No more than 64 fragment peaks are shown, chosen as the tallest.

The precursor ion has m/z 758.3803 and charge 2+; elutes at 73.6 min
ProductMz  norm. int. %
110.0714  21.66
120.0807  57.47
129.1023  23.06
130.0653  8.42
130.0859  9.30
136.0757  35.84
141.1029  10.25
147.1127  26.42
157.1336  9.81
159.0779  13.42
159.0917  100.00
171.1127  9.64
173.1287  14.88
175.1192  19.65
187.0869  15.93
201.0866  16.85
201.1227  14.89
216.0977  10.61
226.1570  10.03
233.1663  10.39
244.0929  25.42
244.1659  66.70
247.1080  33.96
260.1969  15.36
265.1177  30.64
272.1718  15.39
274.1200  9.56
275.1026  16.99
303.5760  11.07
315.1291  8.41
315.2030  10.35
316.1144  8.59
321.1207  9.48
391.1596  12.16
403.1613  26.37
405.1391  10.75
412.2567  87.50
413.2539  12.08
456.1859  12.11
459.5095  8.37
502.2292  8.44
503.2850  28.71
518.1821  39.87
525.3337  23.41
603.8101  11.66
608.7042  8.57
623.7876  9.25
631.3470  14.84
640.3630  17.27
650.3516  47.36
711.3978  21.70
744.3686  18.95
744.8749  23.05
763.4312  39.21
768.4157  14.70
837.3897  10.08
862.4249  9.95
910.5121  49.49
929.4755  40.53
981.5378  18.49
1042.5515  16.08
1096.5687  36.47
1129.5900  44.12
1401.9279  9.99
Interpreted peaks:
147.11 y1
244.17 y2
315.20 y3
412.26 y4
525.33 y5
640.36 y6
711.40 y7
929.48 y8
1042.55 y9
1129.59 y10
201.09 b2
129.10 y1-18
130.09 y1-17
226.16 y2-18
456.19 b4-18
405.14 int. W[Dioxidation]AD
159.09 Imm-W
Plausible peptides:
#1 EAWSIW[Dioxidation]ADIPAPK: fairly confident
Modifications: dioxidation on W6
Molecular formula: C71H102N16O21
Error: +3.6 ppm
Explained intensity: 37%
Backbone bonds with an ion: 11 of 12
Protein match: Alpha-aminoadipic semialdehyde dehydrogenase (ALDH7A1, A0A3S5ZP98)
Position in protein: 97-109
Taxon: Bos taurus
Neutral mass: 1514.746 Da
Residues whose order the peaks leave open: E1-A2

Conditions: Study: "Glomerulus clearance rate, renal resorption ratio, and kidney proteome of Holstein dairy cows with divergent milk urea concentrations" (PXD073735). Biological source: Bos taurus. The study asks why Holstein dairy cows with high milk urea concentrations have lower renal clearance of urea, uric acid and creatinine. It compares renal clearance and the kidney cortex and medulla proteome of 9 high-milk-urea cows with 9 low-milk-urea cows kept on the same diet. The sample: strain: German Holstein; material: kidney cortex and medulla; medium: total mixed ration, 15% crude protein. Protein digestion was performed with trypsin. The experiment used Q Exactive HF as its mass spectrometer.